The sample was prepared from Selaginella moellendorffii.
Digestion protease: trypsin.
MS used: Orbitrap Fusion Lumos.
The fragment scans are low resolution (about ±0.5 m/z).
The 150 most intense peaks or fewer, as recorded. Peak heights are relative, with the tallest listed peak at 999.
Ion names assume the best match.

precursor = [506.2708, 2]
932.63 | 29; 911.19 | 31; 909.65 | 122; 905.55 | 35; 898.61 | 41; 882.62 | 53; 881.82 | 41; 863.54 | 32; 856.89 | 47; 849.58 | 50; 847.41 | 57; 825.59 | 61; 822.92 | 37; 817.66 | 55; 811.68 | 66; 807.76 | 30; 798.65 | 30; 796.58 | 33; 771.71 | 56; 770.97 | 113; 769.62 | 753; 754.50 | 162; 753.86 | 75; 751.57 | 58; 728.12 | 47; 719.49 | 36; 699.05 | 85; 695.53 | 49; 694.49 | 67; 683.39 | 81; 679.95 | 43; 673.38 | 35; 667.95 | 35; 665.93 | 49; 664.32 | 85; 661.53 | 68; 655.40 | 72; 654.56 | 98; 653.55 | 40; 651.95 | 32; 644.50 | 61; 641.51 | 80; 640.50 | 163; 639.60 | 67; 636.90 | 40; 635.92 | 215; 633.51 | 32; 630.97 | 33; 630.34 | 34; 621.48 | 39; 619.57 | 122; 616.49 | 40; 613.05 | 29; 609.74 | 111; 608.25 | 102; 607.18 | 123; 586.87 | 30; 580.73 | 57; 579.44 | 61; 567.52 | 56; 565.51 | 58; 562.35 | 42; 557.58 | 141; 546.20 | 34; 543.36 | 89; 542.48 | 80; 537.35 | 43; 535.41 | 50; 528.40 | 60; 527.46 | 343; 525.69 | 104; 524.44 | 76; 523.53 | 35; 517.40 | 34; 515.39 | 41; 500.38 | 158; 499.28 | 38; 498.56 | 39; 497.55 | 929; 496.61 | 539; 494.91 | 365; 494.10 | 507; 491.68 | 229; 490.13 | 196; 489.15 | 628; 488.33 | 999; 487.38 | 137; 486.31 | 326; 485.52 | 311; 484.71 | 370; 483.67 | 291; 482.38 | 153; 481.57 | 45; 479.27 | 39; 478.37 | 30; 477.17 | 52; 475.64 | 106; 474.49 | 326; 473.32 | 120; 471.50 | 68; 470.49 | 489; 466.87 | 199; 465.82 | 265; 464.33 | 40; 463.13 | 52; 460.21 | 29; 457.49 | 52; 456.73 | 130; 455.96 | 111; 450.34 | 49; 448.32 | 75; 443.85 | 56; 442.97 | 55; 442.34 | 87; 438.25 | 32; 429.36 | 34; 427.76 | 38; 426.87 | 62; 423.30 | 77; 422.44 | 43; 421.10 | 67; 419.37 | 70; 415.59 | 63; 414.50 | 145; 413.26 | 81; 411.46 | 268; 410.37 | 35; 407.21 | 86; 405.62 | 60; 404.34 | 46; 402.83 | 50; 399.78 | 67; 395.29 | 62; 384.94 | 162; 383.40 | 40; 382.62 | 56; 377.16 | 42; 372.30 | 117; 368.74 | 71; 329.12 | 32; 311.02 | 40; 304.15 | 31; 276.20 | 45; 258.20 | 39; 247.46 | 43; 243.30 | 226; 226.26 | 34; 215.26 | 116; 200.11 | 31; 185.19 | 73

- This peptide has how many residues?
  Residues: 9.

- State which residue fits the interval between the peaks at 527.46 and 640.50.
  Difference 113.04, in line with leucine or isoleucine (L/I) (residue mass 113.08).

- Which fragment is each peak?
  y4: 470.49
y5: 527.46
y6: 640.50
y7: 769.62
y8: 898.61
b2: 243.30
b3: 372.30
b5: 542.48
y7-H2O: 751.57
b5-H2O: 524.44
b6-H2O: 621.48
a2: 215.26
p-H2O^2: 497.55
y4 13C: 471.50
y5 13C: 528.40
y6 13C: 641.51

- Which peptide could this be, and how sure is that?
  IEEIGPPEK [95%]

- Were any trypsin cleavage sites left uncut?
  No missed sites.

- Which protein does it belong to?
  PsbP C-terminal domain-containing protein (SELMODRAFT_121443, D8SNQ2), residues 81 to 89.

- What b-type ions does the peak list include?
  b2, b3 and b5.